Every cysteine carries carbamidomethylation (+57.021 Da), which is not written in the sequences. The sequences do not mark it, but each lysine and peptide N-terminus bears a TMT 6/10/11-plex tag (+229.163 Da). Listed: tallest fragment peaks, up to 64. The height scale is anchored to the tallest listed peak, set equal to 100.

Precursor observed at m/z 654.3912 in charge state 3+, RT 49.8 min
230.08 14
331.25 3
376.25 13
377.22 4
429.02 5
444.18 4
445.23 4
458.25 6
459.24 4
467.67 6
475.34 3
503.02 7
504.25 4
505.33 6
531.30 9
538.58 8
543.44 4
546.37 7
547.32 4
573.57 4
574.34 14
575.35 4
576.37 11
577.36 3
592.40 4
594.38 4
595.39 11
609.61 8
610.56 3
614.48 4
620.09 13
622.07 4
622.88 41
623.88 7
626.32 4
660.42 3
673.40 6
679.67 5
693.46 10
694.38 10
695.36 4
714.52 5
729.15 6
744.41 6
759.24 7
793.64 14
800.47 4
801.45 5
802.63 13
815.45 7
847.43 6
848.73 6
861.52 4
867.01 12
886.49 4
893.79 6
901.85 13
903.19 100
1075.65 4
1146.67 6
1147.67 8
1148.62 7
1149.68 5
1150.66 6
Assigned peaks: 376.25 y1 +K; 505.33 y2 +E; 576.37 y3 +A; 1075.65 y6 +AAK; 538.58 y6^2; 1146.67 y7 +A; 609.61 y8^2 +A; 802.63 y12^2; 574.34 b4; 673.40 b5 +V; 744.41 b6 +A; 815.45 b7 +A; 886.49 b8 +A; 693.46 b11^2 +AAK; 729.15 b12^2 +A; 793.64 b13^2 or y12-H2O^2; 377.22 y1 13C; 575.35 b4 13C; 577.36 y3 13C
Hits:
* GASEVAAAAAKAEK (almost certain, 99%)
PTMs: only the fixed ones
Formula: C77[13C]12H152N19[15N]3O26
Calculated mass: 1960.1562 Da
Explained intensity: 27%
Backbone bonds with an ion: 9 of 13
Precursor neutral mass: 1960.152 Da

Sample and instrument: Sampled organism(s): Pelagomonas calceolata. Sample details: strain: CCMP1756; material: cells; medium: Aquil synthetic seawater; mixed conditions: iron replete, deplete and resupply at high and low light, day and night, plus pooled reference; fraction: 10. Enzyme used for proteolysis: trypsin. Data were collected with CID fragmentation on LTQ Orbitrap Velos. Expect fragment mass errors of up to 0.5 m/z.